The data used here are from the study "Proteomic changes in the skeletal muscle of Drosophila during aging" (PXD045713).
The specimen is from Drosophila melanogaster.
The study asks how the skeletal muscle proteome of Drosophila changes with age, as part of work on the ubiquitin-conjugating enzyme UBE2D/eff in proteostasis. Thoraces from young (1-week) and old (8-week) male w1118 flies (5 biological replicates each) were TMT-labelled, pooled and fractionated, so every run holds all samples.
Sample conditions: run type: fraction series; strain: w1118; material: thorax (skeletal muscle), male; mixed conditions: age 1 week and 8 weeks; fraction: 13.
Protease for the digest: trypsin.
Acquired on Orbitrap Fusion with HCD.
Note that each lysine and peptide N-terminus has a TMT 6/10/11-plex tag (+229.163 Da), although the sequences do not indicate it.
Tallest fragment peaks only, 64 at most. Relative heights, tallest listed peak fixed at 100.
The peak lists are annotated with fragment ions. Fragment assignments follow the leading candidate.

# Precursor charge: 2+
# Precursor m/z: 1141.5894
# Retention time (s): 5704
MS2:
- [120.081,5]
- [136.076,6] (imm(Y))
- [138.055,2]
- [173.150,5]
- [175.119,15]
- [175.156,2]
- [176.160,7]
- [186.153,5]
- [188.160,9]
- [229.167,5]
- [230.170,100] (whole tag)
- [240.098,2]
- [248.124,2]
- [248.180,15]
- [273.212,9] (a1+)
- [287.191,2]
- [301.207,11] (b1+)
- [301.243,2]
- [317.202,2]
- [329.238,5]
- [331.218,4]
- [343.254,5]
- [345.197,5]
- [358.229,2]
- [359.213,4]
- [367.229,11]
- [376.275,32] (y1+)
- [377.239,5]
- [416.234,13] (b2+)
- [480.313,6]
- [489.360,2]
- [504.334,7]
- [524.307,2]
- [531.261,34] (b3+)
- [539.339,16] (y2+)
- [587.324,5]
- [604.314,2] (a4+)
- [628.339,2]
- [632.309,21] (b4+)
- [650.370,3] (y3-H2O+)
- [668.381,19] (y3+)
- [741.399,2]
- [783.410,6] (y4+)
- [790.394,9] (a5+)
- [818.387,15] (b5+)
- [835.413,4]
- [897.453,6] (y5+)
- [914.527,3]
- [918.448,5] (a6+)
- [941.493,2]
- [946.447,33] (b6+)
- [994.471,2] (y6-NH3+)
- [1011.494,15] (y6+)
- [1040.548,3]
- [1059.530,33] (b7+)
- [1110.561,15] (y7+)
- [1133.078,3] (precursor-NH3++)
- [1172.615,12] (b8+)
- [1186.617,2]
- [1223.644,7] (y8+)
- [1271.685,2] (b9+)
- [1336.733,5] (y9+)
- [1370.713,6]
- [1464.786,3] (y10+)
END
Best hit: ADDTWQLIVNNDEYK (confidence 99%)
Chemical formula: C96[13C]8H158N22[15N]2O33
Monoisotopic mass: 2281.1632 Da
Precursor mass error: +0.4 ppm
Share of listed intensity explained: 72%
Bonds covered: 14 of 14
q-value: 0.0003
Observed mass: 2281.164 Da
Stretches of unproven order: none